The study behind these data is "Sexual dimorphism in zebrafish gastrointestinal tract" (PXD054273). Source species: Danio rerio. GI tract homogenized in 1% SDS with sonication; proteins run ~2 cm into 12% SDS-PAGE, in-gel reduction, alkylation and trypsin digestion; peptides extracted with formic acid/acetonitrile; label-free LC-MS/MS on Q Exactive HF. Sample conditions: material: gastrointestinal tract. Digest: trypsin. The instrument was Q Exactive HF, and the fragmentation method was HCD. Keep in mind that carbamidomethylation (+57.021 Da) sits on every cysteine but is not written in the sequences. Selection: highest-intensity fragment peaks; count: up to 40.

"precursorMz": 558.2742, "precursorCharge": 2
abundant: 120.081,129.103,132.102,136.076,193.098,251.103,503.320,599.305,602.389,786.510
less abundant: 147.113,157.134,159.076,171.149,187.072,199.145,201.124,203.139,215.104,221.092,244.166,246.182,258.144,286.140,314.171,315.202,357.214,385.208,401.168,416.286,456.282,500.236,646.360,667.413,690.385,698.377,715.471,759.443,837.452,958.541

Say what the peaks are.
* 147.113 = y1
* 244.166 = y2
* 315.202 = y3
* 690.385 = y6
* 837.452 = y7
* 129.103 = y1-H2O
* 251.103 = a2
* 120.081 = imm. F
* 136.076 = imm. Y

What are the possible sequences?
1) DYFDLFAPK (confidence 0.99)
Likely also present: GYIKPSIQAIVSGIVK (3+), giving b2 221.092, y2 246.182, y4 416.286, y5 503.320, y6 602.389, b6 646.360, y7 715.471, b7 759.443, y8 786.510, b9 958.541